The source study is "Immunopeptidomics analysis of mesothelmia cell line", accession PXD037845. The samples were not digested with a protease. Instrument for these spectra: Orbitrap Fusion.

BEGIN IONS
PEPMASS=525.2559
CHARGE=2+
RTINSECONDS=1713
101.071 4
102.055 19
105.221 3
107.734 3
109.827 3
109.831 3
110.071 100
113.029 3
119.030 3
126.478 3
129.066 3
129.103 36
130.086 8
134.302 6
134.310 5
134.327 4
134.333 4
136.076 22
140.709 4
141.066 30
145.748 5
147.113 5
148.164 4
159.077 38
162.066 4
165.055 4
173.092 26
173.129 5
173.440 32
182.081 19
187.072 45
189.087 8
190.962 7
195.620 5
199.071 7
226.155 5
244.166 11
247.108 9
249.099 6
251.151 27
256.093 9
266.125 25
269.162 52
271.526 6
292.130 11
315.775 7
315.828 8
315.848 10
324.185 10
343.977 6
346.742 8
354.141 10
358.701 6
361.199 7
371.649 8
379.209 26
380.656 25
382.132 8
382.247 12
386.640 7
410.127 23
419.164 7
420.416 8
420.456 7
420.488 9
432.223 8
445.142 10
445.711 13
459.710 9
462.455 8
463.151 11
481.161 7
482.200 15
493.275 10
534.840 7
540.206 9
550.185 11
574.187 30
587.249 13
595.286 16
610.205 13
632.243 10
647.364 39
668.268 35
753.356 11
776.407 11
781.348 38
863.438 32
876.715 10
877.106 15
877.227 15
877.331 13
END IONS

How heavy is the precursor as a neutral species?
Mass (neutral) 1048.497 Da, computed as (m/z − 1.00728) × 2.

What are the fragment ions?
imm Q = 101.071, imm E = 102.055, imm H = 110.071, a2 = 159.077, b2 = 187.072, y2-H2O = 251.151, b3-H2O = 256.093, y2 = 269.162, y5++ = 324.185, int SEH = 354.141, int HQL = 379.209, y3 = 382.247, y7++ = 432.223, b8++ = 459.710, int SEHQ = 482.200, y4-NH3 = 493.275, b5 = 540.206, y5 = 647.364, b6 = 668.268, a7 = 753.356, y6 = 776.407, b7 = 781.348, y7 = 863.438

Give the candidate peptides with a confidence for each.
1) GESEHQLHL, probability 99%

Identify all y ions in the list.
y2, y3, y5, y6 and y7.

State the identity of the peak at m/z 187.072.
m/z 187.072 is due to b2, that is, the first 2 residues (GE), charge 1+.

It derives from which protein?
Serologically defined colon cancer antigen 8 (SDCCAG8, Q86SQ7), residues 529 to 537.

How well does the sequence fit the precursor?
The calculated m/z equals 525.2542; accordingly, the error equals +3.3 ppm.